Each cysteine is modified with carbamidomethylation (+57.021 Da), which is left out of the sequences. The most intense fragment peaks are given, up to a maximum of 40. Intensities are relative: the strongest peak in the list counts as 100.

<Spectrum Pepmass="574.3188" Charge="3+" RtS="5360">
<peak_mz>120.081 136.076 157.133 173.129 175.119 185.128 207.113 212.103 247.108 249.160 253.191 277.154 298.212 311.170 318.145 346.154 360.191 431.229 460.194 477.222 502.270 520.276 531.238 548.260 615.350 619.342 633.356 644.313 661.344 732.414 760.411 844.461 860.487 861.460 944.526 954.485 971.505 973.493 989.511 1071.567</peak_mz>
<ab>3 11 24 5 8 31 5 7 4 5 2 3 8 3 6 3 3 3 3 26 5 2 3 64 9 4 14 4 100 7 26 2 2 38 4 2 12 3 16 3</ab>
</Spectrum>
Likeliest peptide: LALYTAVQTVLANGMR
Confidence in the match: very high, 99%
Mods: none; Theoretical neutral mass: 1719.9342 Da; Precursor mass error: +0.2 ppm; Matched intensity: 86%; Bonds covered: 10 of 15; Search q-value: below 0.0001; Taxon: Sordaria macrospora; Residues whose order the peaks leave open: L1-A2, Y4-A6, N13-M15
Identified fragments: 175.119 -> y(1)+; 477.222 -> y(4)+; 548.260 -> y(5)+; 661.344 -> y(6)+; 760.411 -> y(7)+; 861.460 -> y(8)+; 431.229 -> y(8)++; 989.511 -> y(9)+; 185.128 -> b(2)+; 298.212 -> b(3)+; 633.356 -> b(6)+; 860.487 -> b(8)+; 346.154 -> y(3)-NH3+; 460.194 -> y(4)-NH3+; 531.238 -> y(5)-NH3+; 644.313 -> y(6)-NH3+; 971.505 -> y(9)-H2O+; 1071.567 -> y(10)-NH3+; 615.350 -> b(6)-H2O+; 157.133 -> a(2)+; 249.160 -> int(LY-CO); 277.154 -> int(LY); 136.076 -> Imm-Y

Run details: The sample derives from Sordaria macrospora. Experimental condition: strain: R19027 (wild type); genotype: wild type; genome: PRJNA391581; material: mycelium; time: 7 days; medium: BMM liquid medium; method: trypsin digestion, pH 8. Proteolysis was carried out with trypsin.